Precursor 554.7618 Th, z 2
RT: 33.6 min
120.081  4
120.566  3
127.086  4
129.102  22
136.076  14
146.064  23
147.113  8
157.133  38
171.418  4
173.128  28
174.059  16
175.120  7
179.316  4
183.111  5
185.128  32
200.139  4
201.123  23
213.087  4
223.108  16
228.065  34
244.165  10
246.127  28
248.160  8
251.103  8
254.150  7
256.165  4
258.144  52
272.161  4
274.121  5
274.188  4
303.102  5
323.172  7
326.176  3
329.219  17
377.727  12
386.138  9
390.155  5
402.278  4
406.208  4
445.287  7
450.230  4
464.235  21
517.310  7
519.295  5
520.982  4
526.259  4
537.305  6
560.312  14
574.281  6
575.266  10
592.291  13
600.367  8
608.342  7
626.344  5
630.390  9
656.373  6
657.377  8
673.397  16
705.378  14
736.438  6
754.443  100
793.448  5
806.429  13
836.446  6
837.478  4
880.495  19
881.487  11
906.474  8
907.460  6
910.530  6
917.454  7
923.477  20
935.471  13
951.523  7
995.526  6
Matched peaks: 129.102 y1-H2O; 146.064 a1; 147.113 y1; 174.059 b1; 248.160 y2; 303.102 b2; 386.138 b3-H2O; 464.235 y4; 574.281 y5-H2O; 575.266 y5-NH3; 592.291 y5; 705.378 y6; 806.429 y7; 917.454 y8-H2O; 935.471 y8
Best candidate: (+42.01)-METLQSETK (confident)
Modifications: acetylation on the N-terminus
Molecular formula: C45H77N11O19S
Precursor error: -2.5 ppm
Bond coverage: 7 of 8
Protein match: Cell cycle regulator of non-homologous end joining (CYREN, Q9BWK5)
Location: 1-9
Observed mass: 1107.509 Da

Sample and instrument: The material is from Homo sapiens. Sample conditions: strain: MDA-MB-231; material: cells; health: breast adenocarcinoma; medium: DMEM with 10% fetal bovine serum; extract: perchloric acid extraction (5%). Proteolysis was carried out with trypsin. How were the spectra acquired? On Orbitrap Exploris 240, using HCD.